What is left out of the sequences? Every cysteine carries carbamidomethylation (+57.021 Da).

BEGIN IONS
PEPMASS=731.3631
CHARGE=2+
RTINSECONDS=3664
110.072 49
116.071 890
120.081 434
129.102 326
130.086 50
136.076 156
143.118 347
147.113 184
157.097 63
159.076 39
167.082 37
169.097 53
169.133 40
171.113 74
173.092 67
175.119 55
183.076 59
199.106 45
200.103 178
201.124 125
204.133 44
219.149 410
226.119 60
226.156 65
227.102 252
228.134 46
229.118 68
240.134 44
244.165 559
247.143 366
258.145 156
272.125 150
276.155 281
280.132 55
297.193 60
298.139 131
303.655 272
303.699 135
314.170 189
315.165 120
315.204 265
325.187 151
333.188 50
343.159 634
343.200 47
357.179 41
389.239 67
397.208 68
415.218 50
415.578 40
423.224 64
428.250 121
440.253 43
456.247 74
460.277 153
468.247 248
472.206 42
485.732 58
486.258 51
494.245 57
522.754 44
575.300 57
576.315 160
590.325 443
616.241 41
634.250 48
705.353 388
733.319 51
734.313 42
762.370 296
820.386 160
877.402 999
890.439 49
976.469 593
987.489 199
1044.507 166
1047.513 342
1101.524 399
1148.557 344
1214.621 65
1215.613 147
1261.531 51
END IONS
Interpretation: GLE[Methyl]TAVGDEGGFAPK
Estimated confidence: good, 90%
Modified residues: methylation on E3 | Formula: C64H100N16O23 | Calculated monoisotopic mass: 1460.7147 Da | Bond coverage: 11 of 14 | Protein: Enolase (eno, Q8DTS9) | Location: 197-211 | Species: Streptococcus mutans | Residues the ladder does not order: G1-L2, G10-F12
Explained peaks:
- 120.08: imm(F)
- 129.10: y1-H2O
- 130.09: y1-NH3
- 143.12: a2
- 147.11: y1
- 171.11: b2
- 226.16: y2-H2O
- 228.13: internal AVG
- 244.17: y2
- 272.13: internal VGD
- 297.19: y3-H2O
- 314.17: b3
- 315.20: y3
- 343.16: internal AVGD
- 397.21: b4-H2O
- 415.22: b4
- 468.25: b5-H2O
- 486.26: b5
- 576.32: y6
- 705.35: y7
- 820.39: y8
- 877.40: y9
- 976.47: y10
- 1047.51: y11
- 1148.56: y12

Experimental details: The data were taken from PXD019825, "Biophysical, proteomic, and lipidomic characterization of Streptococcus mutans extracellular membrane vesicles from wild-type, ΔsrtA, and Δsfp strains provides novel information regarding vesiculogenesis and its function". The analysed material came from Streptococcus mutans serotype C. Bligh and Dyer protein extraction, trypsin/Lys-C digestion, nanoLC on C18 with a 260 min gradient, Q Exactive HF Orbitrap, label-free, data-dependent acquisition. Proteins were subjected to digestion with trypsin. The mass spectrometer was Q Exactive HF.